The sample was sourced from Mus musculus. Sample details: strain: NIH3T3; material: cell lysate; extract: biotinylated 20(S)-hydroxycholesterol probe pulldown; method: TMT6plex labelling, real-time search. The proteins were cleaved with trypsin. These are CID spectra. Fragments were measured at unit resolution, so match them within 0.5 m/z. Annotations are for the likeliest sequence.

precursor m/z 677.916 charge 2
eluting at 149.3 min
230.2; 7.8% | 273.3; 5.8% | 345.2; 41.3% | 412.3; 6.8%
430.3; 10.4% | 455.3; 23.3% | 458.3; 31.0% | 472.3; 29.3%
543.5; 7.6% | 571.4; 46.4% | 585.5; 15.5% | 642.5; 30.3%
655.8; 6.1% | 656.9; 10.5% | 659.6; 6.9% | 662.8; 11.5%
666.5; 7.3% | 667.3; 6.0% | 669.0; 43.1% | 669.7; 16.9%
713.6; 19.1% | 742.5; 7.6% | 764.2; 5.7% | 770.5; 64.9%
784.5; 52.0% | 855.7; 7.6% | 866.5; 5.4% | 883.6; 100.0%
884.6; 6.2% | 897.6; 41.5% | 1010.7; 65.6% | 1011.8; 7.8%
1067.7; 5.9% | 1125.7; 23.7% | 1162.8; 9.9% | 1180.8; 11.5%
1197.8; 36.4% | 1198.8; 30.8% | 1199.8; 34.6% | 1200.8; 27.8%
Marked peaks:
ion	m/z
b6	883.6
y9	1010.7
b5	770.5
y7	784.5
b3	571.4
precursor-H2O(2+)	669.0
y8	897.6
b1	345.2
b2	458.3
b4	642.5
y4	472.3
y4-NH3	455.3
y6	713.6
y5	585.5
b9	1180.8
a2	430.3
b9-H2O	1162.8
y9 isotope	1011.8
a3	543.5
a5	742.5
a6	855.7
b6 isotope	884.6
b8	1067.7
b6-NH3	866.5
Suggested sequence: [TMT6plex]-DLLAQLPSLR
Probability: 99%
Calculated mass: 1353.8183 Da | Intensity explained: 74% | Cleavages seen: 8 of 9 | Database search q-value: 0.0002